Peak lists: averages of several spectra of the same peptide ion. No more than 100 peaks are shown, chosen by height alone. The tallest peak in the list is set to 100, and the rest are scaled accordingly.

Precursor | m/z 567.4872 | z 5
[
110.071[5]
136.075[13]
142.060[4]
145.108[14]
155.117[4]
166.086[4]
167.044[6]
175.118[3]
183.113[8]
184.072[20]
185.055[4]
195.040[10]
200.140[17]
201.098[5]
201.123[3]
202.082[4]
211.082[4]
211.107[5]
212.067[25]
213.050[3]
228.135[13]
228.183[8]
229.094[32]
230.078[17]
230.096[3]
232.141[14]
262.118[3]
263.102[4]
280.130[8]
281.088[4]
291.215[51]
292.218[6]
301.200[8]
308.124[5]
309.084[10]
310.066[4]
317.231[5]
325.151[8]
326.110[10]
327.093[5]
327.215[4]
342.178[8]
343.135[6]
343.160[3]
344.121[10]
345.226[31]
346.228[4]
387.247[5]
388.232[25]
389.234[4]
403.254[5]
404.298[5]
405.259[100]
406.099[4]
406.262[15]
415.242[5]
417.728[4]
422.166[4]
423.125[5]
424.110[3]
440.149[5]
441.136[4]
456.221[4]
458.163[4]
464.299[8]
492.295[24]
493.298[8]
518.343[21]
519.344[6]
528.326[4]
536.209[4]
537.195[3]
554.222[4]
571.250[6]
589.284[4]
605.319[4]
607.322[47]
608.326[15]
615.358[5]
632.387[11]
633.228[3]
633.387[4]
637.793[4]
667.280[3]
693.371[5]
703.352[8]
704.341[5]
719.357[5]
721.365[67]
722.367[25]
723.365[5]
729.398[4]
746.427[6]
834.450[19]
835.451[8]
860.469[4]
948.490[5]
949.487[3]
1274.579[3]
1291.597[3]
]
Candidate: [+144.1021]-SIFDNLNNDNINNINNNNNINK[+144.1021], probability 0.99
PTMs: an iTRAQ 4-plex tag on the N-terminus and an iTRAQ 4-plex tag on K22
Elemental formula: C112[13C]6H189N37[15N]2O42
Bond coverage: 14 of 21
Stretches of unproven order: N8-N10, I11-N16
Interpreted peaks: 405.26 [y2] | 721.37 [b5] | 291.22 [y1] | 607.32 [b4] | 229.09 [NN internal] | 345.23 [b2] | 388.23 [y2-NH3] | 722.37 [b5+i] | 492.30 [b3] | 518.34 [y3] | 834.45 [b6] | 230.08 [DN internal] | 200.14 [NL-CO internal] | 608.33 [b4+i] | 406.26 [y2+i] | 232.14 [b1] | 145.11 [cleaved tag] | 228.14 [NL internal] | 632.39 [y4] | 344.12 [NND internal] | 464.30 [a3] | 342.18 [NLN internal] | 703.35 [b5-H2O] | 835.45 [b6+i] | 493.30 [b3+i] | 343.14 [NNN internal] | 746.43 [y5] | 519.34 [y3+i] | 292.22 [y1+i] | 693.37 [a5] | 948.49 [b7] | 723.37 [b5+2i] | 387.25 [y2-H2O] | 704.34 [b5-NH3] | 201.10 [NN-CO internal] | 615.36 [y4-NH3] | 317.23 [a2] | 202.08 [DN-CO internal] | 389.23 [y2-NH3+i] | 346.23 [b2+i] | 729.40 [y5-NH3] | 860.47 [y6] | 456.22 [NLNN internal] | 327.22 [b2-H2O] | 458.16 [NNDN internal] | 263.10 [FD internal] | 633.39 [y4+i] | 1291.60 [b10] | 343.16 [DNL internal] | 230.10 [NN internal+i] | 1274.58 [b10-NH3] | 949.49 [b7+i]

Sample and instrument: The sample was sourced from Plasmodium falciparum. Acquired with HCD fragmentation.